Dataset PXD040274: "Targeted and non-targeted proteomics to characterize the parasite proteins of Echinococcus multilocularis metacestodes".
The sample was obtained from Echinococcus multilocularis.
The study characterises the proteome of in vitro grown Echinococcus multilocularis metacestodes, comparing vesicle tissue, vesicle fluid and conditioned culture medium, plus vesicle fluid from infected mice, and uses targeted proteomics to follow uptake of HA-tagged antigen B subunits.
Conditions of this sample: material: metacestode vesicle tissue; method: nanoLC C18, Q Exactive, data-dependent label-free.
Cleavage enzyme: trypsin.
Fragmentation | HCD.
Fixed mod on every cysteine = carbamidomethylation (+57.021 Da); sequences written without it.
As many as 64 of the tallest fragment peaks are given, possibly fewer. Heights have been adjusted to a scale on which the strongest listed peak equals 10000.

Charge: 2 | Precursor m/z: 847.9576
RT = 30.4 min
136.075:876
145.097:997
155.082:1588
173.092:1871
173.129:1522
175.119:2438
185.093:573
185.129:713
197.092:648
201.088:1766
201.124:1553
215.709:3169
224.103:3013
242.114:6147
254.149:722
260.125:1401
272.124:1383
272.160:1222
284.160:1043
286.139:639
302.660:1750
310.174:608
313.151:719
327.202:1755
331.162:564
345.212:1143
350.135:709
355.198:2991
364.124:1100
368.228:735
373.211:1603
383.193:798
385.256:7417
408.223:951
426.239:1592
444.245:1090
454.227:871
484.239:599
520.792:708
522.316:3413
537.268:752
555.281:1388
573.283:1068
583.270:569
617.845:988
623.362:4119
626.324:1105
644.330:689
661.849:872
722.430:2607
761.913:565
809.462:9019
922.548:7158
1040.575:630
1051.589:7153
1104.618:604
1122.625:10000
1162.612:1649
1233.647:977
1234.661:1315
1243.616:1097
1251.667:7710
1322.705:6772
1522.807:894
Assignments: 145.097 -> a2 | 155.082 -> b2-H2O | 173.092 -> b2 | 173.129 -> internal SL-CO | 175.119 -> y1 | 185.129 -> internal LA | 201.088 -> internal AE | 201.124 -> internal SL | 242.114 -> b3-H2O | 254.149 -> internal SLA-H2O | 260.125 -> b3 | 272.124 -> internal AEA | 272.160 -> internal SLA | 345.212 -> a4 | 355.198 -> b4-H2O | 368.228 -> y3-NH3 | 373.211 -> b4 | 385.256 -> y3 | 426.239 -> b5-H2O | 444.245 -> b5 | 522.316 -> y4 | 555.281 -> b6-H2O | 573.283 -> b6 | 623.362 -> y5 | 644.330 -> b7 | 722.430 -> y6 | 761.913 -> y14^2+ | 809.462 -> y7 | 922.548 -> y8 | 1051.589 -> y9 | 1104.618 -> y10-H2O | 1122.625 -> y10 | 1233.647 -> y11-H2O | 1251.667 -> y11 | 1322.705 -> y12
Best hit: ATSLAEAELSVTHPIR (prob. 99%)
PTMs: none | Calculated monoisotopic mass: 1693.8999 Da | Bonds covered: 13 of 15 | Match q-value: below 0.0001